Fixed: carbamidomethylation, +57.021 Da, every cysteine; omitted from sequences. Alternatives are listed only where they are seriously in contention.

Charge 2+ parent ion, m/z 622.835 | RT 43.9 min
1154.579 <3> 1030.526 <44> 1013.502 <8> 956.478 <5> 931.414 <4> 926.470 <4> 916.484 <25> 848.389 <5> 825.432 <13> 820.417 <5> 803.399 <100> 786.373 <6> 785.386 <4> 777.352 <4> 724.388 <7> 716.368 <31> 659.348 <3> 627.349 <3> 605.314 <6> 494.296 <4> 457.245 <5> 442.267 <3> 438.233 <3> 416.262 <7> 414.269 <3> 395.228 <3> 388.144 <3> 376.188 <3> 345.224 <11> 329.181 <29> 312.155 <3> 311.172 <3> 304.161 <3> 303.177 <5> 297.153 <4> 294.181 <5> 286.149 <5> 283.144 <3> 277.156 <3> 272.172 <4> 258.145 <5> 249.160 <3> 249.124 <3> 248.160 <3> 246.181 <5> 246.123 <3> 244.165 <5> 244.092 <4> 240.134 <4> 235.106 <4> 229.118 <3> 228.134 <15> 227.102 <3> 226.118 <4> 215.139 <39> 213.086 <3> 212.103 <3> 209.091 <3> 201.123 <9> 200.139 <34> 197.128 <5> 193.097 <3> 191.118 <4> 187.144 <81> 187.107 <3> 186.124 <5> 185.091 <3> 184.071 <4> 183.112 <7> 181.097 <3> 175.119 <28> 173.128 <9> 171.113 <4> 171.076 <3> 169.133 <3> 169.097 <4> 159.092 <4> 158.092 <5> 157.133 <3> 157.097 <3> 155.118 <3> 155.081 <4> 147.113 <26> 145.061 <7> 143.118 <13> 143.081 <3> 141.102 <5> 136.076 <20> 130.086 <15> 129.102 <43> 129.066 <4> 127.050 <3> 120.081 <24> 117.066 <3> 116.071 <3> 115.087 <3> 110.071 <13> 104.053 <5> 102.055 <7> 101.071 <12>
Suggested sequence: TLNISGNEIQR 0.99
Backbone bonds with an ion: 8 of 10
Protein match: E3 ubiquitin-protein ligase LRSAM1 (LRSAM1, Q6UWE0)
Protein's organism: Homo sapiens
Observed mass: 1243.655 Da
Order taken from the database: T1-L2, N7-E8
Labelled peaks: {"y7": 803.399, "a2": 187.144, "y9": 1030.526, "b2": 215.139, "internal LN-CO": 200.139, "y6": 716.368, "b3": 329.181, "y1": 175.119, "y8": 916.484, "internal LN": 228.134, "imm. Q": 101.071, "internal IS-CO": 173.128, "internal IS": 201.123, "y9-NH3": 1013.502, "y3": 416.262, "imm. E": 102.055, "internal IS-H2O": 183.112, "internal SG": 145.061, "y7-NH3": 786.373, "internal ISG": 258.145, "y2": 303.177, "y1-NH3": 158.092, "y2-NH3": 286.149, "b2-H2O": 197.128, "internal NE": 244.092, "internal ISG-H2O": 240.134, "y7-H2O": 785.386, "internal SG-H2O": 127.050, "internal SGNE": 388.144, "a4": 414.269, "y5": 659.348, "b3-H2O": 311.172, "internal SG-CO": 117.066, "b4": 442.267, "b3-NH3": 312.155}

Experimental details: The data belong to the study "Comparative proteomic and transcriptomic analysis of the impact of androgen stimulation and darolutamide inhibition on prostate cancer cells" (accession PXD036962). organism=Homo sapiens. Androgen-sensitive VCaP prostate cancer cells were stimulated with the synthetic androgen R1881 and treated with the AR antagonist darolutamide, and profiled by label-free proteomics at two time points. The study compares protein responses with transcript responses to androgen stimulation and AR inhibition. The sample: strain: VCaP; material: prostate cancer cell line. The digesting enzyme was trypsin. Fragmentation by HCD; spectra measured on Q Exactive Plus.